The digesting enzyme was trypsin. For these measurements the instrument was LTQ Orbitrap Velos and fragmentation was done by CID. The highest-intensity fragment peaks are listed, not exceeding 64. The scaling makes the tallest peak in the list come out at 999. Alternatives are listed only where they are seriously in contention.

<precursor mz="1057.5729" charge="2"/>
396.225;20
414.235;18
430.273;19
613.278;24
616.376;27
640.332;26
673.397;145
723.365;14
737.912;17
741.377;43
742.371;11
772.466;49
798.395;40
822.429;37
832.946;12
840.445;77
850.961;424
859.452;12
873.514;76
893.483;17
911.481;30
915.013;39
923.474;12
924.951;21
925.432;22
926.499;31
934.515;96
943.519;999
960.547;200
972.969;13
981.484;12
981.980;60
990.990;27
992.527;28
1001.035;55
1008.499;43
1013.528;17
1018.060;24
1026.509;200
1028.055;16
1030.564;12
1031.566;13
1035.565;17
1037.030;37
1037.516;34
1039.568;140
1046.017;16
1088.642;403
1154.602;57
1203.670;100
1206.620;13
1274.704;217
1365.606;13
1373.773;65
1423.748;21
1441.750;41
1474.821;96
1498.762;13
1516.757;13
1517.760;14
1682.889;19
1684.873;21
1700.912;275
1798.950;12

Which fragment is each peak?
{"430.273": "y4", "616.376": "y6", "673.397": "y7", "772.466": "y8", "873.514": "y9", "960.547": "y10", "1088.642": "y11", "1203.670": "y12", "1274.704": "y13", "1373.773": "y14", "1474.821": "y15", "737.912": "y15++", "1700.912": "y17", "850.961": "y17++", "915.013": "y18++", "943.519": "y19++", "1001.035": "y20++", "414.235": "b4", "640.332": "b6", "741.377": "b7", "840.445": "b8", "911.481": "b9", "1026.509": "b10", "1154.602": "b11", "1441.750": "b14", "1498.762": "b15", "1684.873": "b17", "934.515": "y19-H2O++", "992.527": "y20-NH3++", "396.225": "b4-H2O", "723.365": "b7-H2O", "822.429": "b8-H2O", "1008.499": "b10-H2O", "1423.748": "b14-H2O", "613.278": "internal-PETVAD"}

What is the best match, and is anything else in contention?
IN[+0.9840]GKPETVADKSTVGSVLAAR, probability 99%

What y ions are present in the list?
y4, y6, y7, y8, y9, y10, y11, y12, y13, y14, y15, y17, y18, y19 and y20.

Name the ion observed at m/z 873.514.
m/z 873.514 is identified as y9, representing the last 9 residues (TVGSVLAAR), charge 1+.

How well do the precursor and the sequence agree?
The calculated m/z equals 1057.5762; accordingly, the error equals -3.1 ppm.

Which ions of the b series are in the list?
b4, b6, b7, b8, b9, b10, b11, b14, b15 and b17.